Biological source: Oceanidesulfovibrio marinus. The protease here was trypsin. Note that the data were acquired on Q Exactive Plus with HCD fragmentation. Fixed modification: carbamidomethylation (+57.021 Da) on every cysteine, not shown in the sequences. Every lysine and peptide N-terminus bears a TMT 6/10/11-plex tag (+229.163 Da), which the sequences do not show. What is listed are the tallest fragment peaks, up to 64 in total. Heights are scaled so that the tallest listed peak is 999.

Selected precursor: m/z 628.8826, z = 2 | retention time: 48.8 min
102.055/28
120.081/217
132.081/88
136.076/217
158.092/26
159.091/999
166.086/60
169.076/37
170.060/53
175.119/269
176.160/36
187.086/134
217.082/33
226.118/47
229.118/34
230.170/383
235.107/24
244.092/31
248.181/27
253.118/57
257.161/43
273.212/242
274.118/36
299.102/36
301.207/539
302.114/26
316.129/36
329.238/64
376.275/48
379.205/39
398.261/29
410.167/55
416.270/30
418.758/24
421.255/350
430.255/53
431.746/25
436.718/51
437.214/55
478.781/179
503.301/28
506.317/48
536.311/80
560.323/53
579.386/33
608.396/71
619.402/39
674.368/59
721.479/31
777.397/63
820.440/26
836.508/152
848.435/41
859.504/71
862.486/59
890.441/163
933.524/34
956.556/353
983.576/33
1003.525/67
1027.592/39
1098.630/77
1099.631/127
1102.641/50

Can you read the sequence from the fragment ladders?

Precursor neutral mass is 1255.751 Da (m/z 628.8826, charge state 2+).

In the y series, reading runs from the C-terminus and begins at water plus a proton (19.018):
y1 175.119: +156.101 = R
y3 421.255: +246.136 = a mass that would fit F + V
y(n) 859.504: +438.249 = an unresolved gap
y(n) 956.556: +97.052 = P
Taking the last y ion from MH+ leaves 300.20 = A with the terminal +229.16

b ladder (N-terminus first), start = proton (1.007):
b1 301.207: +300.200 = A with the terminal +229.16
b2 398.261: +97.054 = P
b4 608.396: +210.135 = a mass that would fit L/I + P
b5 721.479: +113.083 = L/I
b6 836.508: +115.029 = D
b7 983.576: +147.068 = F
From the final b ion to the whole peptide (MH+ minus water): 255.17 = a mass that would fit R + V

Joining the ladders at b 983.576 and y 175.119: 99.07 = V

Putting the steps together: AP<210.135>LDFVR. This is not a full sequence. L stands for leucine or isoleucine, which have the same mass.

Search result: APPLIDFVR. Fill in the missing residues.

210.135 = PL (calculated 210.137)
The peptide's calculated mass is 1255.749 Da.

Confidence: almost certain
Peaks accounted for: Imm-F 120.081 | y1-NH3 158.092 | y1 175.119 | internal ID 229.118 | cleaved tag 230.170 | y2-NH3 257.161 | a1 273.212 | b1 301.207 | b2 398.261 | y3 421.255 | y7²⁺ 430.255 | y8²⁺ 478.781 | internal PPLID 536.311 | b4 608.396 | b5 721.479 | b6 836.508 | y7 859.504 | y8 956.556 | b7 983.576